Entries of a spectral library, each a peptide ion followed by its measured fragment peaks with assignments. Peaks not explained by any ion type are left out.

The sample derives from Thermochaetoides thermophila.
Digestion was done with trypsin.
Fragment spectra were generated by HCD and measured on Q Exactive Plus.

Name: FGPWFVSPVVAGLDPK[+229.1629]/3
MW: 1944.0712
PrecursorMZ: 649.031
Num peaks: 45
120.081 10 immonium F
143.118 4 VA-CO internal
157.097 1 SP-CO internal
159.091 1 immonium W
167.081 2 SP-H2O internal
169.133 2 PV-CO internal
171.112 5 VA internal
185.092 3 SP internal
197.128 3 PV internal
228.134 2 VAG internal
229.118 2 LD internal
230.170 7 intact tag
237.167 16 y(2)^2+
242.149 2 AGL internal
284.139 4 b(3)-H2O
284.160 4 VSP internal
286.139 4 GLD internal
294.681 2 y(3)^2+
296.196 2 PVV internal
341.160 3 GPW internal
357.176 3 AGLD internal
376.275 17 y(1)
383.228 3 VSPV internal
431.206 3 PWF internal
460.233 4 a(4)
473.327 100 y(2)
488.228 3 b(4)
530.271 1 PWFV internal
570.344 1 y(3)-H2O
588.354 14 y(3)
607.301 3 a(5)
617.309 2 PWFVS internal
635.296 5 b(5)
701.441 2 y(4)
706.372 3 a(6)
734.365 6 b(6)
758.461 8 y(5)
803.386 4 b(7)-H2O
821.396 4 b(7)
829.497 5 y(6)
918.448 2 b(8)
928.567 2 y(7)
1017.518 8 b(9)
1116.583 1 b(10)
1117.588 1 b(10) 13C
Confidence: 0.99

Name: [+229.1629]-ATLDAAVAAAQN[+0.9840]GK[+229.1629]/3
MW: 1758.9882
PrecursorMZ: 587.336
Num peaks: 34
101.071 1 immonium Q
115.086 2 AA-CO internal
143.081 5 AA internal
171.113 2 AV internal
200.103 4 AQ internal
214.118 1 AAA internal
230.170 10 intact tag
242.149 2 AAV internal
330.183 2 y(4)-NH3^2+
338.694 2 y(4)^2+
376.275 14 y(1)
402.255 1 b(2)
433.296 34 y(2)
515.339 2 b(3)
530.314 2 y(3)-H2O
531.295 2 y(3)-NH3
548.323 54 y(3)
630.366 14 b(4)
658.371 4 y(4)-H2O
659.356 16 y(4)-NH3
676.382 27 y(4)
701.402 30 b(5)
744.445 3 a(6)
747.419 16 y(5)
754.429 1 b(6)-H2O
772.439 100 b(6)
801.433 1 y(6)-NH3
818.454 8 y(6)
843.517 1 a(7)
871.508 18 b(7)
889.494 5 y(7)
942.545 9 b(8)
1013.582 5 b(9)
1084.621 2 b(10)
Confidence: 0.99